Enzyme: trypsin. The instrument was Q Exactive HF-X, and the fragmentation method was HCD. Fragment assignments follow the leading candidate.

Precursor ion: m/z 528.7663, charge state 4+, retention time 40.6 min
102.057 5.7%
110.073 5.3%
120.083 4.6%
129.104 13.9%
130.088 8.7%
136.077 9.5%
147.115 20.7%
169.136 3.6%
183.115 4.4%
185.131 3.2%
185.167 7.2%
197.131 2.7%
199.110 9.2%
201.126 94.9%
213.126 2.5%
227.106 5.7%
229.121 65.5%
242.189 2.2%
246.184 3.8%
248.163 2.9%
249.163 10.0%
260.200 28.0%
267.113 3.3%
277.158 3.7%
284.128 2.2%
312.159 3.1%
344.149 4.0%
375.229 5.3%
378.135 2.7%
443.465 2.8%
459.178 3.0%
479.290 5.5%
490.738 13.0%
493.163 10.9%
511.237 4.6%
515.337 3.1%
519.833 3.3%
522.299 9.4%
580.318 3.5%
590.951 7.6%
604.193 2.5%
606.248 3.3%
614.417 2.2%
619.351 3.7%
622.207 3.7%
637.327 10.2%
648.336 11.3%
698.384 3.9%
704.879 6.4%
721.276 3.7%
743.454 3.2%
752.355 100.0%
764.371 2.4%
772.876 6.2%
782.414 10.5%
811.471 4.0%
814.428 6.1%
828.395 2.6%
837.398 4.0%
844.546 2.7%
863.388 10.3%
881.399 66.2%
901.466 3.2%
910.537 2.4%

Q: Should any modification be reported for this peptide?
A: No, nothing to report.

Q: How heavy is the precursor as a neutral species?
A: 2111.036 Da, from (m/z − 1.00728) × 4.

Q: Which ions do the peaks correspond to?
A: 102.057 (immonium E); 110.073 (immonium H); 120.083 (immonium F); 129.104 (y_1-H2O); 130.088 (y_1-NH3); 136.077 (immonium Y); 147.115 (y_1); 201.126 (a_2); 229.121 (b_2); 248.163 (y_2); 284.128 (int. PEG); 443.465 (y_16 4+); 580.318 (y_5); 590.951 (y_16 3+); 764.371 (y_14-NH3 2+); 772.876 (y_14 2+); 814.428 (y_7); 828.395 (y_15-H2O 2+); 837.398 (y_15 2+); 901.466 (y_8)

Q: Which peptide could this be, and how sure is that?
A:
1. DLLPEGYTNAHSPHGQFTK, 99%